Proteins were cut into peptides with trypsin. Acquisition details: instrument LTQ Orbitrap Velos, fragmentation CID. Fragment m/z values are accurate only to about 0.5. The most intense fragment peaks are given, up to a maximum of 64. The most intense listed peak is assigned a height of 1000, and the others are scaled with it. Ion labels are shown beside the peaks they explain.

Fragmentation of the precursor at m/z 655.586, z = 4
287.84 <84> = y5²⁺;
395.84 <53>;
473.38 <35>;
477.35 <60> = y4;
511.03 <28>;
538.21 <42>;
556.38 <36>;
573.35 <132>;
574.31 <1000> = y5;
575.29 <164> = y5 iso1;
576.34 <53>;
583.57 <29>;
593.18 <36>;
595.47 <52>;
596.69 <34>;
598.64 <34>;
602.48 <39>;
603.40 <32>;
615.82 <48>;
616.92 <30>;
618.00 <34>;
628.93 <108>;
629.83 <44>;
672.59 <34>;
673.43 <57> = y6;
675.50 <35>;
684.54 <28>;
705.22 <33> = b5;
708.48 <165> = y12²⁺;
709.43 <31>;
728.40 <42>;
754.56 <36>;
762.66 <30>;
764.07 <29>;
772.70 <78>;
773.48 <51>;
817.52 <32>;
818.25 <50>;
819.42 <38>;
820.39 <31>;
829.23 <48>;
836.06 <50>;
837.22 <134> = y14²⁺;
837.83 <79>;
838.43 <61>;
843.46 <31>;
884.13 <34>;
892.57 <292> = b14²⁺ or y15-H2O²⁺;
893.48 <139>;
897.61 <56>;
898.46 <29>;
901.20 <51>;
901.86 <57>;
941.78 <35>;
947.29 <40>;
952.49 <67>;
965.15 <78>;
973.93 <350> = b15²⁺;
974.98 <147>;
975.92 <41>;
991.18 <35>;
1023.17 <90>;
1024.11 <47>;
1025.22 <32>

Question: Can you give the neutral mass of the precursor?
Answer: Applying (m/z − 1.00728) × 4 yields 2618.315 Da.

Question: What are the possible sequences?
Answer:
- C(cam)LHM(ox)FLQEEAIDR(+10)NYVPGK(+8)VR(+10) (99%)

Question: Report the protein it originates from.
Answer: Sorting nexin-12 (SNX12, Q9UMY4), residues 141 to 161.